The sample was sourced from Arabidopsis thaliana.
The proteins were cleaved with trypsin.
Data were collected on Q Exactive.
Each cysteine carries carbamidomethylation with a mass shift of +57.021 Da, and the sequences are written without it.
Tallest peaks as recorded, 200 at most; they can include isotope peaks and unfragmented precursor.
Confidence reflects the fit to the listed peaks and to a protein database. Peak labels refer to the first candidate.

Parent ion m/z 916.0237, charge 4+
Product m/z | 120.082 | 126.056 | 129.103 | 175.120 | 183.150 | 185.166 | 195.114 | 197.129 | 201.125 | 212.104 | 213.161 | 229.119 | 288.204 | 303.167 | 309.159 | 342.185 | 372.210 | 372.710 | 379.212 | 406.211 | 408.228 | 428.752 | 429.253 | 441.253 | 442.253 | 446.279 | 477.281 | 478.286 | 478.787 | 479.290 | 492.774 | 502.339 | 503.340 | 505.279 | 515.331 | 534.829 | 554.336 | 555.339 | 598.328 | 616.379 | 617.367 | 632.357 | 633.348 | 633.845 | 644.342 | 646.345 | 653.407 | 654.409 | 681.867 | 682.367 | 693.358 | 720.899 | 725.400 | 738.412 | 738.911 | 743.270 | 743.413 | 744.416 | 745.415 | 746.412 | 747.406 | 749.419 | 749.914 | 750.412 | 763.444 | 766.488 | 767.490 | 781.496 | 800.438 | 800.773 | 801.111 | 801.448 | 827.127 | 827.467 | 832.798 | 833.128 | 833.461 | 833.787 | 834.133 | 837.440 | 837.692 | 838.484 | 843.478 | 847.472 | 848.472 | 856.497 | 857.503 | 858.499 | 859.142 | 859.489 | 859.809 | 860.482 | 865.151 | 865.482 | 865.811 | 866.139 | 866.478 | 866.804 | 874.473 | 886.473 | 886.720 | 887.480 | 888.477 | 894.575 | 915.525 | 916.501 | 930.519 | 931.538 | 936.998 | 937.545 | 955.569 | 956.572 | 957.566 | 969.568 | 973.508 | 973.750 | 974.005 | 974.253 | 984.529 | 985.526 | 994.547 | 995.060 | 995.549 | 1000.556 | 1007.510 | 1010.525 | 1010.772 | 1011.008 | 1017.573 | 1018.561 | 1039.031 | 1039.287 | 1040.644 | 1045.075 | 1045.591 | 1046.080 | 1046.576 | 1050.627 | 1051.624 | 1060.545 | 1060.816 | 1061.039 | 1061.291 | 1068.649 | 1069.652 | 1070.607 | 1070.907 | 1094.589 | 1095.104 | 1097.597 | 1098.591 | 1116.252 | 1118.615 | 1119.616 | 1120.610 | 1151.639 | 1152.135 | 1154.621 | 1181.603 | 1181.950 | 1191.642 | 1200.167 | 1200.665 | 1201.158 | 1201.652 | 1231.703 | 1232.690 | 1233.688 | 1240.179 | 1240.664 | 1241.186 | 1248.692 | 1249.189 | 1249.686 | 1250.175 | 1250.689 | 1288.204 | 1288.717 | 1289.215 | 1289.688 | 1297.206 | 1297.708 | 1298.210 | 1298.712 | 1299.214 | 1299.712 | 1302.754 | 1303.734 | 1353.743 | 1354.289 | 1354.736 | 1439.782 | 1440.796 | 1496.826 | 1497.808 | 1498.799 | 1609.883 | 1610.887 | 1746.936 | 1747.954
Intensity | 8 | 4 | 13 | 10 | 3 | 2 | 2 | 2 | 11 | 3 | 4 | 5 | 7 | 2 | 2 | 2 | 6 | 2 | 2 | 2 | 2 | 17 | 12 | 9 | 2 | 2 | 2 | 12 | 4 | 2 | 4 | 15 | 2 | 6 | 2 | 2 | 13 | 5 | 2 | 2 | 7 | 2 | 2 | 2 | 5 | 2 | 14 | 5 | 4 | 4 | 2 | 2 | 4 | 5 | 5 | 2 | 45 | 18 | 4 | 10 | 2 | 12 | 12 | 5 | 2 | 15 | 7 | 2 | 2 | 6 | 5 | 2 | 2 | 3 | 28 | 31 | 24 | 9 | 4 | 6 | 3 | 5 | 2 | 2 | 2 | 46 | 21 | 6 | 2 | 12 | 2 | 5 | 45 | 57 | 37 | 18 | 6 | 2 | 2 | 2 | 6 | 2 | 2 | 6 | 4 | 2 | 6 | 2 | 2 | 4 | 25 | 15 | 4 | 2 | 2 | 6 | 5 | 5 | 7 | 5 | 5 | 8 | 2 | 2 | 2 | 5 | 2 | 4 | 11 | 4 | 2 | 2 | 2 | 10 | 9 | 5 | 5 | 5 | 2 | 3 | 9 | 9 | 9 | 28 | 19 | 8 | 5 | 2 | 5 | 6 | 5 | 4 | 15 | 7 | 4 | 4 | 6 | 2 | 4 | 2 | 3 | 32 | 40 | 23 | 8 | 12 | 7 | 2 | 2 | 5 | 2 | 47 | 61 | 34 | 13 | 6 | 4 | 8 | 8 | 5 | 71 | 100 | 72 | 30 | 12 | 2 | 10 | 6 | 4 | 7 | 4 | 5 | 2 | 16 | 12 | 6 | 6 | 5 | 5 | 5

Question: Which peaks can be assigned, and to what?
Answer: 175.120 = y1; 288.204 = y2; 502.339 = y4; 617.367 = y5; 746.412 = y6; 859.489 = y7; 930.519 = y8; 1017.573 = y9; 1118.615 = y10; 1231.703 = y11; 1302.754 = y12; 1439.782 = y13; 1496.826 = y14; 1609.883 = y15; 1746.936 = y16; 994.547 = y19++; 1045.075 = y20++; 1151.639 = y22++; 1200.167 = y23++; 800.438 = y23+++; 1248.692 = y24++; 832.798 = y24+++; 1297.206 = y25++; 865.151 = y25+++; 1353.743 = y26++; 303.167 = b3; 644.342 = b6; 743.413 = b7; 372.210 = b7++; 856.497 = b8; 428.752 = b8++; 955.569 = b9; 478.286 = b9++; 1068.649 = b10; 534.829 = b10++; 1000.556 = y9-NH3; 1191.642 = y23-NH3++; 1240.179 = y24-NH3++; 1288.204 = y25-H2O++; 1288.717 = y25-NH3++; 725.400 = b7-H2O; 838.484 = b8-H2O; 937.545 = b9-H2O; 1050.627 = b10-H2O; 185.166 = int(VI-CO); 195.114 = int(PP); 201.125 = int(VT); 212.104 = int(PN); 213.161 = int(VI); 309.159 = int(PPN); 342.185 = int(PPF); 379.212 = int(GALH); 406.211 = int(PPPN); 408.228 = int(PPNV); 441.253 = int(PPFV); 505.279 = int(PPPNV); 554.336 = int(PPFVI); 653.407 = int(PPFVIV); 120.082 = imm F; 372.710 = b7++ iso1; 429.253 = b8++ iso1; 442.253 = int(PPFV) iso1; 478.787 = b9++ iso1; 479.290 = b9++ iso2; 503.340 = y4 iso1; 555.339 = int(PPFVI) iso1; 654.409 = int(PPFVIV) iso1; 744.416 = b7 iso1; 745.415 = b7 iso2; 800.773 = y23+++ iso1; 801.111 = y23+++ iso2; 801.448 = y23+++ iso3; 833.128 = y24+++ iso1; 833.461 = y24+++ iso2; 857.503 = b8 iso1; 858.499 = b8 iso2; 865.482 = y25+++ iso1; 865.811 = y25+++ iso2; 866.139 = y25+++ iso3; 956.572 = b9 iso1; 1051.624 = b10-H2O iso1; 1069.652 = b10 iso1; 1119.616 = y10 iso1; 1120.610 = y10 iso2; 1152.135 = y22++ iso1; 1200.665 = y23++ iso1; 1201.158 = y23++ iso2; 1201.652 = y23++ iso3; 1249.189 = y24++ iso1; 1249.686 = y24++ iso2; 1289.215 = y25-NH3++ iso1; 1297.708 = y25++ iso1; 1298.210 = y25++ iso2; 1298.712 = y25++ iso3; 1440.796 = y13 iso1; 1610.887 = y15 iso1; 1747.954 = y16 iso1

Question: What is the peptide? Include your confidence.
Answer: SSKPPFVIVLPPPNVTGALHIGHALTSAIEDTIIR (confidence 99%)

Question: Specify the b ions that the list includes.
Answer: b3, b6, b7, b8, b9 and b10.

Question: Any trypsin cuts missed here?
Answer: There are none.

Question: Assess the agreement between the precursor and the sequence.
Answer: m/z calculated: 916.0174. Resulting error: +6.9 ppm.

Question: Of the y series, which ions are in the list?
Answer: y1, y2, y4, y5, y6, y7, y8, y9, y10, y11, y12, y13, y14, y15, y16, y19, y20, y22, y23, y24, y25 and y26.